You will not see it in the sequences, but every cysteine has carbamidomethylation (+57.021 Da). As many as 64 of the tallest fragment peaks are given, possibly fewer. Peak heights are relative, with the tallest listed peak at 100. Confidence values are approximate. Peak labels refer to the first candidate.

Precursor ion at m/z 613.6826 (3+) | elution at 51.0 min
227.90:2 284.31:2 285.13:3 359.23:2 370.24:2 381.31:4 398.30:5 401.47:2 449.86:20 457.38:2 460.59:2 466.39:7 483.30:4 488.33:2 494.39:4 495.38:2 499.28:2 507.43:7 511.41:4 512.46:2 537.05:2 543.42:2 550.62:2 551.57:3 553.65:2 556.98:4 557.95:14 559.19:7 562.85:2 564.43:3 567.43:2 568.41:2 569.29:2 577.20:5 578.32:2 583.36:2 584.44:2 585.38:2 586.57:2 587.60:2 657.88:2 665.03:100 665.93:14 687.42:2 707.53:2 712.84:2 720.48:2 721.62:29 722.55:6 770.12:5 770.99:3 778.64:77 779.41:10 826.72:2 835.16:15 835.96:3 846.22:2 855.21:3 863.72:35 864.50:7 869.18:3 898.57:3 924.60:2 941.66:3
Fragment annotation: y3 (359.23) | b4-NH3 (381.31) | b4 (398.30) | y8^2+ (449.86) | y4 (488.33) | b5-NH3 (494.39) | y9^2+ (507.43) | b5 (511.41) | b5 isotope (512.46) | y10^2+ (557.95) | y12^2+ (665.03) | y6 (687.42) | y13^2+ (721.62) | y14^2+ (778.64) | y15^2+ (835.16) | y16^2+ (863.72) | y8 (898.57) | b9 (941.66)
Possible sequences:
- LGINITITDPNKAEAIR (99%)
Modified residues: none; Elemental formula: C80H139N23O26; Error: -0.1 ppm; Share of listed intensity explained: 70%; Bonds covered: 11 of 16; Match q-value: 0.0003; Protein: T-complex protein 1 subunit alpha (TCDM_02683, V5B5Q0); Location: 252-268; Protein's organism: Trypanosoma cruzi

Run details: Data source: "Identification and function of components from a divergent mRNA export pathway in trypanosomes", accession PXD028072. The sample was sourced from Trypanosoma cruzi Dm28c. Sample conditions: strain: Dm28c; treatment: pull-down bait TcSub2. Protease for the digest: trypsin. Acquired on LTQ Orbitrap XL ETD. Expect fragment mass errors of up to 0.5 m/z.